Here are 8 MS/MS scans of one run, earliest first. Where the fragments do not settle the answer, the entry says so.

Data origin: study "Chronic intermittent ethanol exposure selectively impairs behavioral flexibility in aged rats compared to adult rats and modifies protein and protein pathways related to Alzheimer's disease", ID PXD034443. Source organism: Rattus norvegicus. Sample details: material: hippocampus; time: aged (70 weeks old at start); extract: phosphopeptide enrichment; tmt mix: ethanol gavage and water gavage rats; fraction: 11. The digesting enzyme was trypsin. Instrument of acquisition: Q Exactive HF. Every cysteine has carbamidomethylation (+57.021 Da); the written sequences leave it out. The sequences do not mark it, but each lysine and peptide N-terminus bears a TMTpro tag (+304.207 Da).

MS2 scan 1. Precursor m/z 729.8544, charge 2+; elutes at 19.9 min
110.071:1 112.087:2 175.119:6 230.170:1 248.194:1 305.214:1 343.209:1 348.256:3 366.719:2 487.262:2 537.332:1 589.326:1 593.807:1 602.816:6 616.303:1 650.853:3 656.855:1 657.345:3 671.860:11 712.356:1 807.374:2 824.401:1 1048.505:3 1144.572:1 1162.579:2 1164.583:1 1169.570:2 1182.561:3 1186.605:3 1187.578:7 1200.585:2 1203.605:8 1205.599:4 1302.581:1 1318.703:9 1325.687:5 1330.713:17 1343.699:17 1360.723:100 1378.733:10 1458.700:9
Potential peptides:
1. GASS[+79.9663]REGSPAR: tentative
2. GAS[+79.9663]SREGSPAR: tentative
Peak labels, assuming the first:
110.071 1 ?
112.087 2 immonium R-NH3
175.119 6 y1
230.170 1 ?
248.194 1 ?
305.214 1 intact tag
343.209 1 y3
348.256 3 ?
366.719 2 ?
487.262 2 y5
537.332 1 ?
589.326 1 b4-H3PO4
593.807 1 b10-H3PO4++
602.816 6 ?
616.303 1 y6
650.853 3 ?
656.855 1 ?
657.345 3 ?
671.860 11 ?
712.356 1 ?
807.374 2 ?
824.401 1 ?
1048.505 3 ?
1144.572 1 ?
1162.579 2 ?
1164.583 1 ?
1169.570 2 ?
1182.561 3 ?
1186.605 3 b10-H3PO4
1187.578 7 ?
1200.585 2 ?
1203.605 8 ?
1205.599 4 ?
1302.581 1 ?
1318.703 9 ?
1325.687 5 ?
1330.713 17 ?
1343.699 17 ?
1360.723 100 ?
1378.733 10 ?
1458.700 9 parent

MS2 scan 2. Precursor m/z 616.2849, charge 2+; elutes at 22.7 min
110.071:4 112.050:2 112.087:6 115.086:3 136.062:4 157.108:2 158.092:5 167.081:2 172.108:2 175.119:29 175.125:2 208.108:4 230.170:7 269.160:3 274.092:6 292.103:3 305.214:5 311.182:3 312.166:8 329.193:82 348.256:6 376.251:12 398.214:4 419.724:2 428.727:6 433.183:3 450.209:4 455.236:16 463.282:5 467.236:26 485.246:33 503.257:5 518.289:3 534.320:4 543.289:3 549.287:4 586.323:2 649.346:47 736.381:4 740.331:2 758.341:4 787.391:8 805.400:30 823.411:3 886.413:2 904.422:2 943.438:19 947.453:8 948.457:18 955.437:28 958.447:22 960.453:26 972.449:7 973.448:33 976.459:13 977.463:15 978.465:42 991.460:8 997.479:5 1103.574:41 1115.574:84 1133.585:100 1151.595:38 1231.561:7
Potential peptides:
1. ASADSS[+79.9663]PGR: firm
Peak labels:
110.071 4 ?
112.050 2 ?
112.087 6 immonium R-NH3
115.086 3 ?
136.062 4 ?
157.108 2 y1-H2O
158.092 5 y1-NH3
167.081 2 ?
172.108 2 ?
175.119 29 y1
175.125 2 ?
208.108 4 ?
230.170 7 ?
269.160 3 ?
274.092 6 ?
292.103 3 ?
305.214 5 intact tag
311.182 3 y3-H2O
312.166 8 y3-NH3
329.193 82 y3
348.256 6 a1
376.251 12 b1
398.214 4 y4-H3PO4
419.724 2 ?
428.727 6 ?
433.183 3 ?
450.209 4 ?
455.236 16 ?
463.282 5 b2
467.236 26 ?
485.246 33 y5-H3PO4
503.257 5 ?
518.289 3 ?
534.320 4 b3
543.289 3 ?
549.287 4 ?
586.323 2 ?
649.346 47 b4
736.381 4 b5
740.331 2 ?
758.341 4 y8-H3PO4
787.391 8 ?
805.400 30 b6-H3PO4
823.411 3 ?
886.413 2 ?
904.422 2 ?
943.438 19 ?
947.453 8 ?
948.457 18 ?
955.437 28 ?
958.447 22 ?
960.453 26 ?
972.449 7 ?
973.448 33 ?
976.459 13 ?
977.463 15 ?
978.465 42 ?
991.460 8 ?
997.479 5 ?
1103.574 41 ?
1115.574 84 ?
1133.585 100 ?
1151.595 38 ?
1231.561 7 parent

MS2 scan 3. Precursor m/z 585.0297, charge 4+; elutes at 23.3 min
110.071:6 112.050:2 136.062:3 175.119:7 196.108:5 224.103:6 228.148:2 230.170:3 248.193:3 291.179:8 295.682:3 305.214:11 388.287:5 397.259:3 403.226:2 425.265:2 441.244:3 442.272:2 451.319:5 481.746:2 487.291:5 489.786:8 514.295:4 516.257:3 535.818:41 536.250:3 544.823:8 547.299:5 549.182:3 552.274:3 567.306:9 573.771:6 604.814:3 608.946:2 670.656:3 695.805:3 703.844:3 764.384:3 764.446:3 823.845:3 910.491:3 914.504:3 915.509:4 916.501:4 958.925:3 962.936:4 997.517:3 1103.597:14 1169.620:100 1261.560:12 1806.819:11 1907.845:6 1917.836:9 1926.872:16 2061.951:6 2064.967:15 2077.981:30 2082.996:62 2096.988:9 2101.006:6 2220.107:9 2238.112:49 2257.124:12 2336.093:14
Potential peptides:
1. ERNEES[+79.9663]DDEQNRK: good
Peak labels:
110.071 6 ?
112.050 2 ?
136.062 3 ?
175.119 7 ?
196.108 5 ?
224.103 6 ?
228.148 2 ?
230.170 3 ?
248.193 3 ?
291.179 8 ?
295.682 3 b2++
305.214 11 intact tag
388.287 5 ?
397.259 3 ?
403.226 2 ?
425.265 2 y4++
441.244 3 ?
442.272 2 ?
451.319 5 y1
481.746 2 b5++
487.291 5 ?
489.786 8 y5++
514.295 4 ?
516.257 3 b6-H3PO4++
535.818 41 ?
536.250 3 ?
544.823 8 ?
547.299 5 y6++
549.182 3 ?
552.274 3 ?
567.306 9 ?
573.771 6 b7-H3PO4++
604.814 3 y7++
608.946 2 ?
670.656 3 ?
695.805 3 b9-H3PO4++
703.844 3 y9-H3PO4++
764.384 3 ?
764.446 3 ?
823.845 3 ?
910.491 3 ?
914.504 3 ?
915.509 4 ?
916.501 4 ?
958.925 3 ?
962.936 4 ?
997.517 3 ?
1103.597 14 ?
1169.620 100 ?
1261.560 12 b8-H3PO4
1806.819 11 ?
1907.845 6 ?
1917.836 9 ?
1926.872 16 ?
2061.951 6 ?
2064.967 15 ?
2077.981 30 ?
2082.996 62 ?
2096.988 9 ?
2101.006 6 ?
2220.107 9 ?
2238.112 49 ?
2257.124 12 ?
2336.093 14 ?

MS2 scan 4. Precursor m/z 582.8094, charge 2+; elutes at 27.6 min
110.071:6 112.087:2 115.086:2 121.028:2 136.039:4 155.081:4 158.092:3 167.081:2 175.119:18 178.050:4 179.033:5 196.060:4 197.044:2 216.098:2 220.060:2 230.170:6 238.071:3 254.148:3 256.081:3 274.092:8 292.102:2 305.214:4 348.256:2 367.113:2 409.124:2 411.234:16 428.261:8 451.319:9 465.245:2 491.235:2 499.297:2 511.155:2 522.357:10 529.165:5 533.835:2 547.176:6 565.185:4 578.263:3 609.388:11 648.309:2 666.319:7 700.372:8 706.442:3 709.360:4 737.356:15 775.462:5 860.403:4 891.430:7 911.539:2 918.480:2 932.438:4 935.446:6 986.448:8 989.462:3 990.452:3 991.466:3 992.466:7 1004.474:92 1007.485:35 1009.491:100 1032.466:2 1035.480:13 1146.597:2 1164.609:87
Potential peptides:
1. CGGSAPGVR: good
Peak labels:
110.071 6 ?
112.087 2 immonium R-NH3
115.086 2 ?
121.028 2 ?
136.039 4 ?
155.081 4 ?
158.092 3 y1-NH3
167.081 2 ?
175.119 18 y1
178.050 4 ?
179.033 5 ?
196.060 4 ?
197.044 2 ?
216.098 2 ?
220.060 2 ?
230.170 6 ?
238.071 3 ?
254.148 3 ?
256.081 3 ?
274.092 8 ?
292.102 2 ?
305.214 4 intact tag
348.256 2 ?
367.113 2 ?
409.124 2 ?
411.234 16 y4-NH3
428.261 8 y4
451.319 9 ?
465.245 2 b1
491.235 2 ?
499.297 2 y5
511.155 2 ?
522.357 10 ?
529.165 5 ?
533.835 2 ?
547.176 6 ?
565.185 4 ?
578.263 3 ?
609.388 11 ?
648.309 2 b4-H2O
666.319 7 b4
700.372 8 y8
706.442 3 ?
709.360 4 a5
737.356 15 b5
775.462 5 ?
860.403 4 ?
891.430 7 b7
911.539 2 ?
918.480 2 ?
932.438 4 ?
935.446 6 ?
986.448 8 ?
989.462 3 ?
990.452 3 ?
991.466 3 ?
992.466 7 ?
1004.474 92 ?
1007.485 35 ?
1009.491 100 ?
1032.466 2 ?
1035.480 13 ?
1146.597 2 ?
1164.609 87 parent

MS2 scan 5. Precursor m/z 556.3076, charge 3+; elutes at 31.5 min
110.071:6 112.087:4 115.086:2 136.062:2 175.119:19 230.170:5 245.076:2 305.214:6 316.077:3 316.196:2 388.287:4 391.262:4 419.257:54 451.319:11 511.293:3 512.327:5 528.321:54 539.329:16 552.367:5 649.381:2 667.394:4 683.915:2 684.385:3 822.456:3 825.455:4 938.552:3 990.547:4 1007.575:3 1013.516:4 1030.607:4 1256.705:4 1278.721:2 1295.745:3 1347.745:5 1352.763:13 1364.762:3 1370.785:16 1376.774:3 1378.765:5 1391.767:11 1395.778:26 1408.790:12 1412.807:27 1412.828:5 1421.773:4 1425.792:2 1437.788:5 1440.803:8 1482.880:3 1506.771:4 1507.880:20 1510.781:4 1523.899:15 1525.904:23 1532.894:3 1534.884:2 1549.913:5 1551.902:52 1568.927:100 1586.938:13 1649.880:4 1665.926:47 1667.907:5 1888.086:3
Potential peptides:
1. RTS[+79.9663]VGSRPPAVR: fair
2. RT[+79.9663]SVGSRPPAVR: speculative
Peak labels, assuming the first:
110.071 6 ?
112.087 4 immonium R-NH3
115.086 2 ?
136.062 2 ?
175.119 19 y1
230.170 5 ?
245.076 2 ?
305.214 6 intact tag
316.077 3 ?
316.196 2 b3-H3PO4++
388.287 4 ?
391.262 4 ?
419.257 54 ?
451.319 11 ?
511.293 3 ?
512.327 5 ?
528.321 54 ?
539.329 16 y5
552.367 5 ?
649.381 2 ?
667.394 4 ?
683.915 2 ?
684.385 3 ?
822.456 3 y8-NH3
825.455 4 ?
938.552 3 y9
990.547 4 ?
1007.575 3 y10-H3PO4
1013.516 4 ?
1030.607 4 b7-H3PO4
1256.705 4 ?
1278.721 2 ?
1295.745 3 b10-H3PO4
1347.745 5 ?
1352.763 13 ?
1364.762 3 ?
1370.785 16 ?
1376.774 3 ?
1378.765 5 ?
1391.767 11 ?
1395.778 26 ?
1408.790 12 ?
1412.807 27 ?
1412.828 5 ?
1421.773 4 ?
1425.792 2 ?
1437.788 5 ?
1440.803 8 ?
1482.880 3 ?
1506.771 4 ?
1507.880 20 ?
1510.781 4 ?
1523.899 15 ?
1525.904 23 ?
1532.894 3 ?
1534.884 2 ?
1549.913 5 ?
1551.902 52 ?
1568.927 100 ?
1586.938 13 ?
1649.880 4 ?
1665.926 47 ?
1667.907 5 ?
1888.086 3 ?

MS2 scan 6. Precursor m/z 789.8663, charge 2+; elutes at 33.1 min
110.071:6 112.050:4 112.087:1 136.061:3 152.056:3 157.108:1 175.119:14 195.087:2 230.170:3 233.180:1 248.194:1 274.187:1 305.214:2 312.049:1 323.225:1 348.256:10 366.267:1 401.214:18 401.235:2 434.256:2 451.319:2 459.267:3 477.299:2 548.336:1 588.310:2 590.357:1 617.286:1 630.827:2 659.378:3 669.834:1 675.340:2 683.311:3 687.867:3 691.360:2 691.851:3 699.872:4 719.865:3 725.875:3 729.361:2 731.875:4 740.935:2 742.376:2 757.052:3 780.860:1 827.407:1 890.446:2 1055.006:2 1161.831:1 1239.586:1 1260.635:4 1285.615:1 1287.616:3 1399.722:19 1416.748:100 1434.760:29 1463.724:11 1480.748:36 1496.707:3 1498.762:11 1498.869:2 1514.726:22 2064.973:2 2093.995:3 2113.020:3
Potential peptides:
1. ERS[+79.9663]M[+15.9949]SENAVR: good
Peak labels:
110.071 6 ?
112.050 4 ?
112.087 1 immonium R-NH3
136.061 3 ?
152.056 3 ?
157.108 1 y1-H2O
175.119 14 y1
195.087 2 ?
230.170 3 ?
233.180 1 ?
248.194 1 ?
274.187 1 y2
305.214 2 intact tag
312.049 1 ?
323.225 1 ?
348.256 10 ?
366.267 1 ?
401.214 18 ?
401.235 2 ?
434.256 2 b1
451.319 2 ?
459.267 3 y4
477.299 2 ?
548.336 1 ?
588.310 2 y5
590.357 1 b2
617.286 1 ?
630.827 2 ?
659.378 3 b3-H3PO4
669.834 1 ?
675.340 2 y6
683.311 3 ?
687.867 3 ?
691.360 2 ?
691.851 3 ?
699.872 4 ?
719.865 3 ?
725.875 3 ?
729.361 2 a3
731.875 4 ?
740.935 2 ?
742.376 2 ?
757.052 3 ?
780.860 1 parent-H2O++
827.407 1 ?
890.446 2 ?
1055.006 2 ?
1161.831 1 ?
1239.586 1 ?
1260.635 4 ?
1285.615 1 ?
1287.616 3 ?
1399.722 19 ?
1416.748 100 ?
1434.760 29 ?
1463.724 11 ?
1480.748 36 ?
1496.707 3 ?
1498.762 11 ?
1498.869 2 ?
1514.726 22 ?
2064.973 2 ?
2093.995 3 ?
2113.020 3 ?

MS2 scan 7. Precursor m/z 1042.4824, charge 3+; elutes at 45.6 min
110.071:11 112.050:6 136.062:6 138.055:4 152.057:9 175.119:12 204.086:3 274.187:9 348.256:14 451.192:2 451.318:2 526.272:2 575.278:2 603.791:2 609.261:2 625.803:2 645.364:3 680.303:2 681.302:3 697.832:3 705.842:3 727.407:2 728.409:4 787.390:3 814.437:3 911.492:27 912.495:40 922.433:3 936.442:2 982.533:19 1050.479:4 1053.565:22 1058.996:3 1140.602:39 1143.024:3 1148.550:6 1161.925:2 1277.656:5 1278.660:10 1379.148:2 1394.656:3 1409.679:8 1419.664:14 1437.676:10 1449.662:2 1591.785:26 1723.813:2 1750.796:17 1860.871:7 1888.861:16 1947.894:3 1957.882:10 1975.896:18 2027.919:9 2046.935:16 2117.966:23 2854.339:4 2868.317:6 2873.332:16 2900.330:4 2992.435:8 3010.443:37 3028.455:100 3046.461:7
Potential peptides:
1. S[+79.9663]RDESASETSTPSEHSAAPSPQVEVR: speculative
2. SRDES[+79.9663]ASETSTPSEHSAAPSPQVEVR: speculative
3. SRDESAS[+79.9663]ETSTPSEHSAAPSPQVEVR: speculative
4. SRDESASETS[+79.9663]TPSEHSAAPSPQVEVR: speculative
Peak labels, assuming the first:
110.071 11 immonium H
112.050 6 ?
136.062 6 ?
138.055 4 ?
152.057 9 ?
175.119 12 y1
204.086 3 ?
274.187 9 y2
348.256 14 ?
451.192 2 int PSEH
451.318 2 ?
526.272 2 ?
575.278 2 ?
603.791 2 ?
609.261 2 int PSEHSA
625.803 2 ?
645.364 3 b3-H3PO4
680.303 2 ?
681.302 3 ?
697.832 3 ?
705.842 3 ?
727.407 2 y6
728.409 4 ?
787.390 3 ?
814.437 3 y7
911.492 27 y8
912.495 40 ?
922.433 3 ?
936.442 2 ?
982.533 19 y9
1050.479 4 ?
1053.565 22 y10
1058.996 3 b18-H3PO4++
1140.602 39 y11
1143.024 3 ?
1148.550 6 b8-H3PO4
1161.925 2 ?
1277.656 5 y12
1278.660 10 ?
1379.148 2 ?
1394.656 3 ?
1409.679 8 ?
1419.664 14 ?
1437.676 10 b11-H3PO4
1449.662 2 ?
1591.785 26 ?
1723.813 2 ?
1750.796 17 b14-H3PO4
1860.871 7 ?
1888.861 16 ?
1947.894 3 ?
1957.882 10 ?
1975.896 18 ?
2027.919 9 ?
2046.935 16 ?
2117.966 23 ?
2854.339 4 ?
2868.317 6 ?
2873.332 16 ?
2900.330 4 ?
2992.435 8 ?
3010.443 37 ?
3028.455 100 ?
3046.461 7 ?

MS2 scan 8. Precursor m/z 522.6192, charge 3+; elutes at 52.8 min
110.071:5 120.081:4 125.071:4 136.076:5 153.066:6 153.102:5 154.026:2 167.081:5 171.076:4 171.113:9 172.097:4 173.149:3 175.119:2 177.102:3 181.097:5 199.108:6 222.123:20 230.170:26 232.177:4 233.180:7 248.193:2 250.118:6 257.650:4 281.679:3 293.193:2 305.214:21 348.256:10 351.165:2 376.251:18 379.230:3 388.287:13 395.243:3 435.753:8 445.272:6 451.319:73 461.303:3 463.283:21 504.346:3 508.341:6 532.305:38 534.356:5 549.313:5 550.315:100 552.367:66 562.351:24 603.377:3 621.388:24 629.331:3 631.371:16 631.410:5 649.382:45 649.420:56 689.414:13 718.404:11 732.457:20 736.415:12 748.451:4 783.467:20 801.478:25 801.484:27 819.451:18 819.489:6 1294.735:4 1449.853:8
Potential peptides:
1. ASSVST[+79.9663]PTK: firm
Peak labels:
110.071 5 ?
120.081 4 ?
125.071 4 ?
136.076 5 ?
153.066 6 ?
153.102 5 ?
154.026 2 ?
167.081 5 ?
171.076 4 ?
171.113 9 int PT-CO
172.097 4 ?
173.149 3 ?
175.119 2 ?
177.102 3 ?
181.097 5 int PT-H2O
199.108 6 int PT
222.123 20 ?
230.170 26 ?
232.177 4 ?
233.180 7 ?
248.193 2 ?
250.118 6 ?
257.650 4 ?
281.679 3 ?
293.193 2 ?
305.214 21 intact tag
348.256 10 a1
351.165 2 ?
376.251 18 b1
379.230 3 ?
388.287 13 ?
395.243 3 ?
435.753 8 ?
445.272 6 b2-H2O
451.319 73 y1
461.303 3 ?
463.283 21 b2
504.346 3 ?
508.341 6 ?
532.305 38 b3-H2O
534.356 5 y2-H2O
549.313 5 ?
550.315 100 b3
552.367 66 y2
562.351 24 ?
603.377 3 ?
621.388 24 a4
629.331 3 ?
631.371 16 b4-H2O
631.410 5 y3-H2O
649.382 45 b4
649.420 56 y3
689.414 13 ?
718.404 11 b5-H2O
732.457 20 y4-H3PO4
736.415 12 b5
748.451 4 ?
783.467 20 ?
801.478 25 ?
801.484 27 ?
819.451 18 b6-H3PO4
819.489 6 y5-H3PO4
1294.735 4 ?
1449.853 8 ?